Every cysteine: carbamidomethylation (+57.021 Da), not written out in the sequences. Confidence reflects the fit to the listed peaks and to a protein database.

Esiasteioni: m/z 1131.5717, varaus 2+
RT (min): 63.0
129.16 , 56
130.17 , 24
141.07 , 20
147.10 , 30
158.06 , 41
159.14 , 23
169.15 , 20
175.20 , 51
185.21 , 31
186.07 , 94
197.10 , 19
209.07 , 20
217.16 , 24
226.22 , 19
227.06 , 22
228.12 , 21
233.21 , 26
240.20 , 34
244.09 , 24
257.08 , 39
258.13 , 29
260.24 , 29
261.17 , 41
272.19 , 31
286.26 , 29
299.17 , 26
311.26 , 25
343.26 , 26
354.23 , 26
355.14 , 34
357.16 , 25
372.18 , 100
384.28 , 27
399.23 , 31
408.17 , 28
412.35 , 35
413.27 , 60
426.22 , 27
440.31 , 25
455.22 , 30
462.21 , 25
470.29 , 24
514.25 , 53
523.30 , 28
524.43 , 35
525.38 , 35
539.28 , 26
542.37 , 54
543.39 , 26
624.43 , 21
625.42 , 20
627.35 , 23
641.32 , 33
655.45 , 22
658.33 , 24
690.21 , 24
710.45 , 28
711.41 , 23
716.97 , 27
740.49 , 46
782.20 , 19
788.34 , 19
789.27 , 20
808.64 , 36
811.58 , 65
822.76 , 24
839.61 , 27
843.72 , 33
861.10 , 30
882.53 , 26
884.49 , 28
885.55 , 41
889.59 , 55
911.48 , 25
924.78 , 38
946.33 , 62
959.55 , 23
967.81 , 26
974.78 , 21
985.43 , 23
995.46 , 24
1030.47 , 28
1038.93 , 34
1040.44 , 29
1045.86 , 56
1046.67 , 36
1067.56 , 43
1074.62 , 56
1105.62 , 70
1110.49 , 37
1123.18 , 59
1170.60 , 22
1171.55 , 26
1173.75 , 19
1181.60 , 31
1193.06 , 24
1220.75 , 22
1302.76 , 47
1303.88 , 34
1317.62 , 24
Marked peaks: 147.10 = y1 +K, 413.27 = y3 +HE, 514.25 = y4 +T, 627.35 = y5 +L, 740.49 = y6 +L, 1105.62 = y9 +HLD, 1220.75 = y10 +D, 811.58 = y14(2+), 861.10 = y15(2+) +V, 889.59 = y16(2+) +G, 1074.62 = y20(2+), 186.07 = b2 +NA, 257.08 = b3 +A, 372.18 = b4 +D, 542.37 = b6 +LG, 641.32 = b7 +V, 129.16 = y1-H2O, 169.15 = b2-NH3, 354.23 = b4-H2O, 355.14 = b4-NH3, 710.45 = b8-H2O, 158.06 = a2
First choice: NAADLGVSVNTDHLDLLTHEK
Confidence: very high, 99%
PTMs: none
Calculated mass: 2261.1288 Da
Explained intensity: 32%
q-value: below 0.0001
Source protein: Arginine--tRNA ligase (argS, Q9X5M0)
Residues: 442-462
Taxon: Mycolicibacterium smegmatis
Neutral mass: 2261.129 Da

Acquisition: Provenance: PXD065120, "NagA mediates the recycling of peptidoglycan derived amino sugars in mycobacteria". Taxon: Mycolicibacterium smegmatis. Experimental condition: material: whole cells; medium: Middlebrook 7H9; time: mid-exponential phase (OD600 0.8); genotype: wild type. Protein cleavage by trypsin. Spectra were acquired on Orbitrap Fusion. Low-resolution MS/MS; allow 0.5 m/z on fragment masses.